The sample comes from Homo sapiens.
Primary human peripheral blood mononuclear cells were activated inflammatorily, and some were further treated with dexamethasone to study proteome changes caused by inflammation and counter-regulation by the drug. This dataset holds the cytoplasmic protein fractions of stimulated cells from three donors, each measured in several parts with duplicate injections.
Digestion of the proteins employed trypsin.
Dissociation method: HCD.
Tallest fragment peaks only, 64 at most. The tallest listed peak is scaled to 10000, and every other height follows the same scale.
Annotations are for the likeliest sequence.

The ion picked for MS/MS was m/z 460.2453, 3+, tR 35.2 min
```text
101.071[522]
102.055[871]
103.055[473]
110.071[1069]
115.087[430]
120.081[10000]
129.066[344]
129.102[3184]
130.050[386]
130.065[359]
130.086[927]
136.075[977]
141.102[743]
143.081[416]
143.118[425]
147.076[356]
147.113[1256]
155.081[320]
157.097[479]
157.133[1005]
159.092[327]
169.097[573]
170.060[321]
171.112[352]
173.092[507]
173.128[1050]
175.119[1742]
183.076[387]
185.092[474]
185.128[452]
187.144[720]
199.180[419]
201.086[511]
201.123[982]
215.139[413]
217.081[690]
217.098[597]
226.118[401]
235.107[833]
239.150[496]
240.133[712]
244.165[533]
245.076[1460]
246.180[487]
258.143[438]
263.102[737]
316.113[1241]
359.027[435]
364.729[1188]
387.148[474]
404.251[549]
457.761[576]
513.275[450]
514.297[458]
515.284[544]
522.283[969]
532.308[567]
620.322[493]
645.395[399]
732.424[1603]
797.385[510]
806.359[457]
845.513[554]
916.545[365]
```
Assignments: 147.113 = y1 | 404.251 = y3 | 532.308 = y4 | 645.395 = y5 | 732.424 = y6 | 845.513 = y7 | 916.545 = y8 | 263.102 = b2 | 129.102 = y1-H2O | 130.086 = y1-NH3 | 258.143 = y2-H2O | 514.297 = y4-H2O | 515.284 = y4-NH3 | 235.107 = a2 | 316.113 = DEA internal | 387.148 = DEAA internal | 101.071 = Q immonium | 102.055 = E immonium | 120.081 = F immonium
Top candidate: FDEAALSIQKEK
Chance of being right: 99%
Monoisotopic mass: 1377.7140 Da
Precursor mass error: +0.1 ppm
Explained intensity: 48%
Cleavages seen: 8 of 11
From protein: Gamma-soluble NSF attachment protein (NAPG, Q99747)
Protein positions: 170-181
Protein's organism: Homo sapiens
Observed mass: 1377.714 Da
Residues whose order the peaks leave open: F1-D2, E3-A4, K10-E11